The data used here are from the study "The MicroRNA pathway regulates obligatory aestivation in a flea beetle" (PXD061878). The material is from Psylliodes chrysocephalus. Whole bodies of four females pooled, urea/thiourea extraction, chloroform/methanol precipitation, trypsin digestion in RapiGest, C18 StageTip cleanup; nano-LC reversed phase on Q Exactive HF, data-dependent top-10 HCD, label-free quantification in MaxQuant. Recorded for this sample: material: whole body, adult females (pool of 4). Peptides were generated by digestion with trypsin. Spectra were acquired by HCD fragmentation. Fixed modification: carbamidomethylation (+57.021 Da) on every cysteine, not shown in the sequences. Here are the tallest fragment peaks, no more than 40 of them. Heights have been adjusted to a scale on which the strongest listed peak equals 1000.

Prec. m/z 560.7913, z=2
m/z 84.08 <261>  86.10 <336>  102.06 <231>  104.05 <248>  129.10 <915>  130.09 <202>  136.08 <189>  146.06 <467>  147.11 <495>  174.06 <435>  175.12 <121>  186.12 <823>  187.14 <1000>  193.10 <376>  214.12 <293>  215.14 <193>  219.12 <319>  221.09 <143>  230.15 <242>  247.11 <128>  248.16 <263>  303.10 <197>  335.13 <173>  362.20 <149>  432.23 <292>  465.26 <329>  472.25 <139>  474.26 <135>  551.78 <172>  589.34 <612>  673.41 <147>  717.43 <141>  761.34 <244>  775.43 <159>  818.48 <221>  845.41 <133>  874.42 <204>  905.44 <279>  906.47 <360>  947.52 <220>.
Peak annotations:
immonium K-NH3 84.08
immonium L/I 86.10
immonium E 102.06
immonium M 104.05
y1-H2O 129.10
y1-NH3 130.09
a1 146.06
y1 147.11
b1 174.06
y2-H2O 230.15
y2 248.16
b2 303.10
y8-H2O(2+) 465.26
y8(2+) 474.26
prec-H2O(2+) 551.78
y5 589.34
y6 717.43
y7 818.48
y8 947.52
Possible sequences:
#1 (ac)-METKPMLTK, 99%
Calculated mass: 1119.5668 Da; Error: +1.1 ppm; Explained intensity: 51%; Cleavages seen: 6 of 8; Source protein: Glucose-6-phosphate isomerase (PSYICH_LOCUS11552, A0A9P0D3Q4); Residues: 1-9; Stretches of unproven order: P5-L7